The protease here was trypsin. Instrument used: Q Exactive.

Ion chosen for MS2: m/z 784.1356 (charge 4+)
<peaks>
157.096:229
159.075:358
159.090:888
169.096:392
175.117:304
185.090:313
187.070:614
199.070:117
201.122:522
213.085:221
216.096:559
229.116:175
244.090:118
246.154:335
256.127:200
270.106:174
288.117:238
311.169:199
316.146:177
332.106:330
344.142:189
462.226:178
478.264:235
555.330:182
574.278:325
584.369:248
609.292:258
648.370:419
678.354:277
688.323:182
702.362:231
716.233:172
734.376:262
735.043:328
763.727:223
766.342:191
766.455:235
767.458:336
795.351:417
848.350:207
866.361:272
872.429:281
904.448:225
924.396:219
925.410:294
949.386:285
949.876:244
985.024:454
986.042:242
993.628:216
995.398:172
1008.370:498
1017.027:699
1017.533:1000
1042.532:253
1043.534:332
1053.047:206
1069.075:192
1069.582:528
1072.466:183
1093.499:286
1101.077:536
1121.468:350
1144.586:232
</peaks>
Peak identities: a2 = 159.075, Imm-W = 159.090, b2 = 187.070, SPA internal = 256.127, b3-H2O = 270.106, b3 = 288.117, DLS internal = 316.146, TDD internal = 332.106, DDL internal = 344.142, y4 = 478.264, y6-CH4SO = 584.369, y6 = 648.370, y18+++ = 678.354, b7-NH3 = 716.233, y18-CH4SO++ = 985.024, y18++ = 1017.027, y18++ isotope = 1017.533, y19-H2O++ = 1043.534, y20-CH4SO++ = 1069.075, y20++ = 1101.077, y21++ = 1144.586
Interpretation: GETNTDDLSPAPDAWSRPDIPLHGLAM[Oxidation]LK (fairly confident, 90%)
Modifications: oxidation on M27
Matched intensity: 40%
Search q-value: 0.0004
Probable second peptide in the scan: AFVHWYVGEGM[Oxidation]EEGEFSEAR (3+, m/z 782.67): y1 = 175.117, y2 = 246.154, y4 = 462.226, y5 = 609.292, y7 = 795.351, y8 = 924.396